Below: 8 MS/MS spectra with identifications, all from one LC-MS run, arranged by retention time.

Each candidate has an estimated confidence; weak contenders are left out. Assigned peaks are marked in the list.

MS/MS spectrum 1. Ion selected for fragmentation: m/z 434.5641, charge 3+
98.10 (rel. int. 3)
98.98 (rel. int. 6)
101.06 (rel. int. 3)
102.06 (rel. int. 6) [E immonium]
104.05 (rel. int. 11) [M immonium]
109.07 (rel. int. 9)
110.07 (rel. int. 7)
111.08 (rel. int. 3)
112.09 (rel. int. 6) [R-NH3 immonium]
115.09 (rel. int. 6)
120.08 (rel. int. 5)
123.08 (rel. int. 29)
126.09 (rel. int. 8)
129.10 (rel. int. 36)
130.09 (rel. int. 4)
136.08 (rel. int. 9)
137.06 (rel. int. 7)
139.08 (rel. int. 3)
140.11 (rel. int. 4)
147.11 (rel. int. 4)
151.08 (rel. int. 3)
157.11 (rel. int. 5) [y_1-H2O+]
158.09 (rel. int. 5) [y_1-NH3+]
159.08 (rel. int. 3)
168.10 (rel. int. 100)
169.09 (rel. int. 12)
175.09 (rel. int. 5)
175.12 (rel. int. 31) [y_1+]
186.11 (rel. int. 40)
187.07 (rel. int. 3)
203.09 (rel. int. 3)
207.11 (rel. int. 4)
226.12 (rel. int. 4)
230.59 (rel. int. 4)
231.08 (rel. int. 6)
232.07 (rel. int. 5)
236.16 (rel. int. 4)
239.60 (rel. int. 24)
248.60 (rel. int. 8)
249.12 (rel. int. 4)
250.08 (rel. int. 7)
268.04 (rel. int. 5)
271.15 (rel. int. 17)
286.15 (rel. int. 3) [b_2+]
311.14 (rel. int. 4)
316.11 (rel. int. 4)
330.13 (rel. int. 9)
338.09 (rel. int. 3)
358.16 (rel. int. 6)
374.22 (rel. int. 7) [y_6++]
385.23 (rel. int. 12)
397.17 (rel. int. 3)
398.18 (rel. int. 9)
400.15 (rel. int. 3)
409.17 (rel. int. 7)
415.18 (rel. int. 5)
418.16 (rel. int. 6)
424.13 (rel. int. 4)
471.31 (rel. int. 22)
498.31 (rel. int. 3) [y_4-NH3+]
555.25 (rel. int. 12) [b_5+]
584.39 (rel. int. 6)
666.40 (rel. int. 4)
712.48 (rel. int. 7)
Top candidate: REPGDMTALRR
Match confidence: 0.90
Formula: C52H92N20O17S
Theoretical neutral mass: 1300.6670 Da
Protein match: Uncharacterized protein (NITMOv2_1002, A0A0K2G9A6)
Protein's organism: Nitrospira moscoviensis
Precursor neutral mass: 1300.670 Da

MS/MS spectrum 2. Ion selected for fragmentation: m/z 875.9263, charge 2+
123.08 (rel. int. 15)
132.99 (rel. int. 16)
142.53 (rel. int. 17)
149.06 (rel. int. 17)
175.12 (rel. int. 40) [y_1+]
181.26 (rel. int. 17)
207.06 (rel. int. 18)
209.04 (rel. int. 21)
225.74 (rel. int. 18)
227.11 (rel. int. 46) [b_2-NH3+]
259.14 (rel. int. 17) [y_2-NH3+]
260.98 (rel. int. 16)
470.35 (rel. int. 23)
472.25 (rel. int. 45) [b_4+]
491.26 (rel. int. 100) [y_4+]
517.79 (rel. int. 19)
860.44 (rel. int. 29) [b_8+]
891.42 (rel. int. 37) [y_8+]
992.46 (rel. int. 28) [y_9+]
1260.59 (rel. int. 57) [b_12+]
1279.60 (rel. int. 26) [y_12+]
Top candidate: SRVEGMVTPSTDQSTR
Match confidence: 0.90
Formula: C69H119N23O28S
Theoretical neutral mass: 1749.8316 Da
Protein match: Lipoprotein (NITMOv2_1165, A0A0K2G9E7)
Protein's organism: Nitrospira moscoviensis
Precursor neutral mass: 1749.838 Da

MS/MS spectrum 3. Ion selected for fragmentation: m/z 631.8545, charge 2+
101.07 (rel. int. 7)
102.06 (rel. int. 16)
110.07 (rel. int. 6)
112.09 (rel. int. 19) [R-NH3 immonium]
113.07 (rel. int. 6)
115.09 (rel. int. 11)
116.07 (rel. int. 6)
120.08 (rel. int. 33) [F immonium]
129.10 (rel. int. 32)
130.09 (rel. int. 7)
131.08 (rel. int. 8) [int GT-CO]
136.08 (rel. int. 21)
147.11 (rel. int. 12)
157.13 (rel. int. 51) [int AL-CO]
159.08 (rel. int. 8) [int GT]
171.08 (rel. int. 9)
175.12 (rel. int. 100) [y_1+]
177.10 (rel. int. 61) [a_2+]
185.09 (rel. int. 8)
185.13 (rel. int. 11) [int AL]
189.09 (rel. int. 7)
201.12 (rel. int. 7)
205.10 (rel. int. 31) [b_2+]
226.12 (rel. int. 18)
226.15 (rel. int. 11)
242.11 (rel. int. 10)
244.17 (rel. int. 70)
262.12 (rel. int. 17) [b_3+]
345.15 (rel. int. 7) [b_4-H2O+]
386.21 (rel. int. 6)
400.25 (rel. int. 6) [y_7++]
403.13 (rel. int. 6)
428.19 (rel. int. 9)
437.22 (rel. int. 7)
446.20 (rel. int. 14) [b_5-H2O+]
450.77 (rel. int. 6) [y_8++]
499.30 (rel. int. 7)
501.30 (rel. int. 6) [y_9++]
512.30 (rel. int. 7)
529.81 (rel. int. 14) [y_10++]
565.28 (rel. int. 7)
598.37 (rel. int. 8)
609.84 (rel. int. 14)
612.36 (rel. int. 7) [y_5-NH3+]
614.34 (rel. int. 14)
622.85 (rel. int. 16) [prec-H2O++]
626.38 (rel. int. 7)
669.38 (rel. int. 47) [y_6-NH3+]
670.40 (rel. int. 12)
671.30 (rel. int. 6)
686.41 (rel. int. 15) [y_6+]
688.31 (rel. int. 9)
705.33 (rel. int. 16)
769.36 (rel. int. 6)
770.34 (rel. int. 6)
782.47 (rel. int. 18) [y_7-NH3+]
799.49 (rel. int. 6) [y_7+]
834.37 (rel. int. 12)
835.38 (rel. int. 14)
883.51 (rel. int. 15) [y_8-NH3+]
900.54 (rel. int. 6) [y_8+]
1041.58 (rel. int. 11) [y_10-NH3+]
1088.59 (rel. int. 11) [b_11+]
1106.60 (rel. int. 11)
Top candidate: GFGTTIGNALRR
Match confidence: 0.99
Formula: C54H91N19O16
Theoretical neutral mass: 1261.6891 Da
Protein match: DNA-directed RNA polymerase subunit alpha (rpoA, A0A0K2G9L2)
Protein's organism: Nitrospira moscoviensis
Precursor neutral mass: 1261.694 Da

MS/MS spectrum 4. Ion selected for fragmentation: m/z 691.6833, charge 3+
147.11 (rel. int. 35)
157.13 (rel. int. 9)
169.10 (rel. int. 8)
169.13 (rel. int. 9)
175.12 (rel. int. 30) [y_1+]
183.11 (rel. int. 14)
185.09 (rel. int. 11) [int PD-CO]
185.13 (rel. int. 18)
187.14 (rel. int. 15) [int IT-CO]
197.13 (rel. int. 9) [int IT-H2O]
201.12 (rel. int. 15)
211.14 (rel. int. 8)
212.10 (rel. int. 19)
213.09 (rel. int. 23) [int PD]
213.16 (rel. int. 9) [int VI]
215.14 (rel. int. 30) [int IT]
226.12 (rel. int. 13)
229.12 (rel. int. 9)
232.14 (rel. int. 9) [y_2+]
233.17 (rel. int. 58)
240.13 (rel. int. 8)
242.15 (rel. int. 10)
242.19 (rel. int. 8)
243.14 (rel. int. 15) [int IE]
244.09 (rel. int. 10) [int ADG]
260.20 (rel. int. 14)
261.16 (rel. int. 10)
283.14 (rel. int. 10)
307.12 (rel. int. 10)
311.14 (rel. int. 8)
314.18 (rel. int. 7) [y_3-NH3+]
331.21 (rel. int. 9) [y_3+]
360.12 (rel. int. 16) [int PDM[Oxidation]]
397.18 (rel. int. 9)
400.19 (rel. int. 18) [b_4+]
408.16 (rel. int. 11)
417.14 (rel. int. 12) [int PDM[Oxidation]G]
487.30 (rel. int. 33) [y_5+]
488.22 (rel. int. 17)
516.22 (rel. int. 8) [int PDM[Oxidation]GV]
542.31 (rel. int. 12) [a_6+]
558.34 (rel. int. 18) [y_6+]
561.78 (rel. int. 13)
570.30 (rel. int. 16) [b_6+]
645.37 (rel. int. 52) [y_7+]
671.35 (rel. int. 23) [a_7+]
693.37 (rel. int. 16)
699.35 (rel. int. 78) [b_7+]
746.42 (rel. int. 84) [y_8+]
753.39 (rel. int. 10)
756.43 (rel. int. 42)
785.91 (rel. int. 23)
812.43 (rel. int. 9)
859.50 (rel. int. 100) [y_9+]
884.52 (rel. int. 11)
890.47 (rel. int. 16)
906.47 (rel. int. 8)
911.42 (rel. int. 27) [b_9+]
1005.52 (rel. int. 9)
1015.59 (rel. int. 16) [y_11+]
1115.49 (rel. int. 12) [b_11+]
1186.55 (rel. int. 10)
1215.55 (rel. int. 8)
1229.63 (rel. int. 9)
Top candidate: GRADGIEPDM[Oxidation]GVITSAGVVGR
Match confidence: 0.90
Formula: C85H145N27O31S
Theoretical neutral mass: 2072.0321 Da
Protein match: Cell shape-determining protein MreC (NITMOv2_0869, A0A0K2G8W5)
Protein's organism: Nitrospira moscoviensis
Precursor neutral mass: 2072.028 Da

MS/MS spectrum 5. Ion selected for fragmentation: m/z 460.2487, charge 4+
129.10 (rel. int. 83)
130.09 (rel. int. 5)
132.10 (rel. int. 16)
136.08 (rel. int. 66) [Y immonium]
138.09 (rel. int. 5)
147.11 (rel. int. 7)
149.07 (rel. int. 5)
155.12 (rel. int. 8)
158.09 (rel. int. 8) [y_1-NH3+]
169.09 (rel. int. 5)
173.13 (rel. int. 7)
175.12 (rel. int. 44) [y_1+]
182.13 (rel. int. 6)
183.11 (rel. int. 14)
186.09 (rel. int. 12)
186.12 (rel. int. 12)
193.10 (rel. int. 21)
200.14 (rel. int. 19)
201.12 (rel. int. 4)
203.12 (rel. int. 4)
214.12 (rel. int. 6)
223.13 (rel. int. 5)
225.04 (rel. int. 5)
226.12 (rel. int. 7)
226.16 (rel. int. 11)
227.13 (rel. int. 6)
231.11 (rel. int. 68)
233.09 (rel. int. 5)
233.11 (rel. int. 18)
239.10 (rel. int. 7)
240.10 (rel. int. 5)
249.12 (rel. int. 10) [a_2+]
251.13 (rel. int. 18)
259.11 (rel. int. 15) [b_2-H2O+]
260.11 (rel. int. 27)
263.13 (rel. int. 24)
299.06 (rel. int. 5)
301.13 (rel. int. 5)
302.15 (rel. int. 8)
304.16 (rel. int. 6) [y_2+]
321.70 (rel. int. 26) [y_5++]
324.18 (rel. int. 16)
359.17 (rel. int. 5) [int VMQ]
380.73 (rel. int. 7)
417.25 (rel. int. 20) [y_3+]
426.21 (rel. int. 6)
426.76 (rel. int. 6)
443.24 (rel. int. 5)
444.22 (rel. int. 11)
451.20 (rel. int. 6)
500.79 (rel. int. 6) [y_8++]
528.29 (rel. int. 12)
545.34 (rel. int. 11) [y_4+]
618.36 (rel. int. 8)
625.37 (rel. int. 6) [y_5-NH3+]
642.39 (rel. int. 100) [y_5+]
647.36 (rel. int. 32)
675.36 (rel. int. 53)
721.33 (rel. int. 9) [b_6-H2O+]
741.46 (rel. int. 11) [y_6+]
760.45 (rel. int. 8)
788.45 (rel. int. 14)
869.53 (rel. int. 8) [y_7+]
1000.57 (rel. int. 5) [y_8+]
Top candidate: EFGYKNVMQVPKLER
Match confidence: 0.99
Formula: C83H132N22O23S
Theoretical neutral mass: 1836.9556 Da
Protein match: Large ribosomal subunit protein uL5 (rplE, A0A0K2G9J7)
Protein's organism: Nitrospira moscoviensis
Precursor neutral mass: 1836.966 Da

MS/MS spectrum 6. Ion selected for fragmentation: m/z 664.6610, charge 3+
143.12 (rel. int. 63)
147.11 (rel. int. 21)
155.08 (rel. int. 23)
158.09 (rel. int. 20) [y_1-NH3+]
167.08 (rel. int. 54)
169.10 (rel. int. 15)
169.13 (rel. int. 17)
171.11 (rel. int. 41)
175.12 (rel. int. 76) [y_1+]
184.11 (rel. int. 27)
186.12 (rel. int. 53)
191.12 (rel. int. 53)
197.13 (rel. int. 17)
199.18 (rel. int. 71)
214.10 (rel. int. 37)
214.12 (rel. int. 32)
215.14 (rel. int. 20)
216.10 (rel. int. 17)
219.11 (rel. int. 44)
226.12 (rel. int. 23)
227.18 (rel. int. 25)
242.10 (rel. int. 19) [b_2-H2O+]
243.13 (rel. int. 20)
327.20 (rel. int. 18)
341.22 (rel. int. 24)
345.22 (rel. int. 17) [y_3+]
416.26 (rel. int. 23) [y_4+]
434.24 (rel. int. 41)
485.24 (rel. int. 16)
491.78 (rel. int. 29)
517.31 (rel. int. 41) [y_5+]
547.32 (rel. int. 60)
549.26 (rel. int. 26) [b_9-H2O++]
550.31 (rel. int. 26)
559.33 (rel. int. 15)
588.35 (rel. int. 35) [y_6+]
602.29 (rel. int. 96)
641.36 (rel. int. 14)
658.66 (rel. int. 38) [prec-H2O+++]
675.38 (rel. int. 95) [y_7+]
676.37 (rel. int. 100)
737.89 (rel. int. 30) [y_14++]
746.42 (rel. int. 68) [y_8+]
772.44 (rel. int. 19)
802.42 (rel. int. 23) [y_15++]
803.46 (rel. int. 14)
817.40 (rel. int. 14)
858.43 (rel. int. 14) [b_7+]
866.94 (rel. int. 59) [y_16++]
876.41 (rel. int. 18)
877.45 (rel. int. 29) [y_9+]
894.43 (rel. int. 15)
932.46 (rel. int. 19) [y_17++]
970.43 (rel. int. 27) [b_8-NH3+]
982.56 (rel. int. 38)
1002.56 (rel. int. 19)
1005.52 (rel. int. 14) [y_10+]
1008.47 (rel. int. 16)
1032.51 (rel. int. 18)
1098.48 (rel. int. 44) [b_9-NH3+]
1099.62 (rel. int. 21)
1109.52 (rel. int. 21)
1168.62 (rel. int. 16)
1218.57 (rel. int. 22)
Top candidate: QMEEIRAEQMASATAGLR
Match confidence: 0.99
Formula: C80H138N26O29S2
Theoretical neutral mass: 1990.9564 Da
Protein match: Peptidoglycan-associated protein (pal, A0A0K2GHI3)
Protein's organism: Nitrospira moscoviensis
Precursor neutral mass: 1990.961 Da

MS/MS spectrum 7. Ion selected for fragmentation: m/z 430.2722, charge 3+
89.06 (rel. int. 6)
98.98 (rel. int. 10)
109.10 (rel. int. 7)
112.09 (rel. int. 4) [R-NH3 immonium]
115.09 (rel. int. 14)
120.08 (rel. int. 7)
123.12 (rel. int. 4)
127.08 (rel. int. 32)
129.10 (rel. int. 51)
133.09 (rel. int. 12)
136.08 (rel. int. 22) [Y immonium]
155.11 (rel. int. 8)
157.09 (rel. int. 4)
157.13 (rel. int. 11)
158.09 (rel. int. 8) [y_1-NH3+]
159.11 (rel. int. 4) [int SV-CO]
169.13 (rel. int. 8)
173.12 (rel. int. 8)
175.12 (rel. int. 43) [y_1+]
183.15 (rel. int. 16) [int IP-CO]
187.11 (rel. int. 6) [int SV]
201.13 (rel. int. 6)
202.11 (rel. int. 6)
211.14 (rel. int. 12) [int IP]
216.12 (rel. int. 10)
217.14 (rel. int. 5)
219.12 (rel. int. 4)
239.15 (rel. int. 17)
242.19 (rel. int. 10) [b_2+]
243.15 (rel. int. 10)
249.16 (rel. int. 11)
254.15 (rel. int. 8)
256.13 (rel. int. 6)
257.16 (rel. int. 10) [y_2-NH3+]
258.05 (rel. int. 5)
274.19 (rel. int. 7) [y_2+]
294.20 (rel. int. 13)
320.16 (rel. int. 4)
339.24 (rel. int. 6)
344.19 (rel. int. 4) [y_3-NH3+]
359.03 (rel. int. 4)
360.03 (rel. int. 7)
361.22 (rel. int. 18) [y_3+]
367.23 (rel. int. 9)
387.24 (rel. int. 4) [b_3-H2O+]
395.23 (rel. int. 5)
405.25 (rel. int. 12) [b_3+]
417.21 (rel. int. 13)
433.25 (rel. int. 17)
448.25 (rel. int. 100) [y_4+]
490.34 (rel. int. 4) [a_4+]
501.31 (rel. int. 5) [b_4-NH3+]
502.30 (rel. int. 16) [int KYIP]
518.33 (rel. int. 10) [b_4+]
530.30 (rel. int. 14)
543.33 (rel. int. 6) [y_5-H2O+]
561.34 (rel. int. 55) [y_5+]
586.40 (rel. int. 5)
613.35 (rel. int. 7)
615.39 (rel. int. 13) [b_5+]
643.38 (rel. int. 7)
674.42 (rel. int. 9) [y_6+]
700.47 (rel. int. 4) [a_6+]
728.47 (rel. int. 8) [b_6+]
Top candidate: LKYIPLLSSVR
Match confidence: 0.98
Formula: C61H105N15O15
Theoretical neutral mass: 1287.7915 Da
Protein match: Cell shape-determining protein MreC (NITMOv2_0869, A0A0K2G8W5)
Protein's organism: Nitrospira moscoviensis
Precursor neutral mass: 1287.795 Da

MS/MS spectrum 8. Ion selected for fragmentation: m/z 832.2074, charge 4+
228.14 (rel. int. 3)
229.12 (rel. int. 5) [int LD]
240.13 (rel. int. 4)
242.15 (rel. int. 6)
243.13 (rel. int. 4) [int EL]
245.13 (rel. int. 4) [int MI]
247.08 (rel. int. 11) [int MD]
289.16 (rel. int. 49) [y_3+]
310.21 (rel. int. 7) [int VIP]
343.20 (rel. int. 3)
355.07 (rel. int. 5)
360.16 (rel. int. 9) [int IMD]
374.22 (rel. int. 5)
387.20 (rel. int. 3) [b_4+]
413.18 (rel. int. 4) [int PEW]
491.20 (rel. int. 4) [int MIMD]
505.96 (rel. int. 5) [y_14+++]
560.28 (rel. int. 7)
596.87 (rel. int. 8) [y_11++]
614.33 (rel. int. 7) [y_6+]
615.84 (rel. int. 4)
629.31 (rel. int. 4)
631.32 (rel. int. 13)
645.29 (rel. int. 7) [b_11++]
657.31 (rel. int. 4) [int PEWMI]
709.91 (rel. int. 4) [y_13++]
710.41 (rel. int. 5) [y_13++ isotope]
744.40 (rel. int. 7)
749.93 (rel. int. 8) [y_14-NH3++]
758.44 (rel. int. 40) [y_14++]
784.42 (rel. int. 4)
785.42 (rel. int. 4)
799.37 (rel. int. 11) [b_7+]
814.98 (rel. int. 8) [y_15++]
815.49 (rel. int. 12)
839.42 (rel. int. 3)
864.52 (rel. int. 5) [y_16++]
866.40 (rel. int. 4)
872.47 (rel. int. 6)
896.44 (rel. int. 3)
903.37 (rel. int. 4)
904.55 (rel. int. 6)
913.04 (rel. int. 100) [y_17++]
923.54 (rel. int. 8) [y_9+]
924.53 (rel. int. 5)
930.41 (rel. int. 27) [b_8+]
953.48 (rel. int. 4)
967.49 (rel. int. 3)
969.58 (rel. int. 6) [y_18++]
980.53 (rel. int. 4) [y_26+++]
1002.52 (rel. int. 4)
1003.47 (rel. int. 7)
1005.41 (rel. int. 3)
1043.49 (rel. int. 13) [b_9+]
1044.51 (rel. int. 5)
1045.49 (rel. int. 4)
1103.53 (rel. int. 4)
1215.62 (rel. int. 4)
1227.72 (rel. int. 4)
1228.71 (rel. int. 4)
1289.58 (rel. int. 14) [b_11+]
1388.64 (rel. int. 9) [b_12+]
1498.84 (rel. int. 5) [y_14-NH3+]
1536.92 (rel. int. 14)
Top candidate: SGNKPEWMIMDVIPVLPPELRPLVPLDGGR
Match confidence: 0.90
Formula: C151H245N39O41S2
Theoretical neutral mass: 3324.7727 Da
Protein match: DNA-directed RNA polymerase subunit beta' (rpoC, A0A0K2G9J9)
Protein's organism: Nitrospira moscoviensis
Precursor neutral mass: 3324.800 Da

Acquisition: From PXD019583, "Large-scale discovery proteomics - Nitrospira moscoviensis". Organism: Nitrospira moscoviensis. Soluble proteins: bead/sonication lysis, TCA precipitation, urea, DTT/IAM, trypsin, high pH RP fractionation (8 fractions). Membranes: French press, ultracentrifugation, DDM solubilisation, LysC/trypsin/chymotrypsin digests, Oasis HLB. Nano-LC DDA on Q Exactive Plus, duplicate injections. Recorded for this sample: strain: M-1; genome: NZ_CP011801.1; material: cells; medium: NOB mineral salts medium with nitrite; setting: membrane bioreactor, steady state; extract: membrane protein fraction (DDM solubilised). The digestion used trypsin.